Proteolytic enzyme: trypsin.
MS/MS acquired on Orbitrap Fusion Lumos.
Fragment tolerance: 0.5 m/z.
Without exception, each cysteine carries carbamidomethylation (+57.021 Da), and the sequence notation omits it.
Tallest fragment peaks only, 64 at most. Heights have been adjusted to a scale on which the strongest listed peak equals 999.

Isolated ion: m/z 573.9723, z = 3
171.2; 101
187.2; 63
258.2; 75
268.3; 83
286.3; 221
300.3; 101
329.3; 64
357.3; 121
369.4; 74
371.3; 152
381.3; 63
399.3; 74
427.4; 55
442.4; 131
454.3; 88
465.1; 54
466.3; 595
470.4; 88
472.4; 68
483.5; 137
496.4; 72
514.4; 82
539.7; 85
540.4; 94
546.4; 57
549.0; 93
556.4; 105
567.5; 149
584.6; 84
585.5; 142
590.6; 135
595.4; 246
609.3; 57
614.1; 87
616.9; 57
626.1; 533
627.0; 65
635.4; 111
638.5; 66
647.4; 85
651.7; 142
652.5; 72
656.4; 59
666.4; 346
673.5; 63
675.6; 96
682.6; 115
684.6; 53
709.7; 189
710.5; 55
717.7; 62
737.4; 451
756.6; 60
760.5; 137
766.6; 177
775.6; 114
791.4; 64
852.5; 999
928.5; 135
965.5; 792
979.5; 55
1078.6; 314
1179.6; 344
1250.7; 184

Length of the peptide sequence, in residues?
Peptide length = 17 residues.

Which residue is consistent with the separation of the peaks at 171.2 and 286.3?
The spacing comes out at 115.1. That corresponds to aspartate (D), residue mass 115.0.

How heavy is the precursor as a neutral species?
Neutral mass = 3 × (m/z − 1.00728) = 1718.895 Da.

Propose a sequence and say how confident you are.
VADALATLLDAAEPHGR
Conf.: very high

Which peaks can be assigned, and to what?
171.2	b_2
258.2	a_3
286.3	b_3
329.3	a_4
357.3	b_4
442.4	a_5
466.3	y_4
470.4	b_5
483.5	y_9^2+ or b_10-H2O^2+
590.6	y_11^2+
595.4	y_5
616.9	y_12-H2O^2+
626.1	y_12^2+
666.4	y_6
673.5	y_13-H2O^2+
682.6	y_13^2+
737.4	y_7
766.6	y_15-H2O^2+
775.6	y_15^2+
852.5	y_8
965.5	y_9
1078.6	y_10
1179.6	y_11
1250.7	y_12

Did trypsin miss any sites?
No.

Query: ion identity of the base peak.
That peak, m/z 852.5, is y_8: the last 8 residues (DAAEPHGR), charge 1+.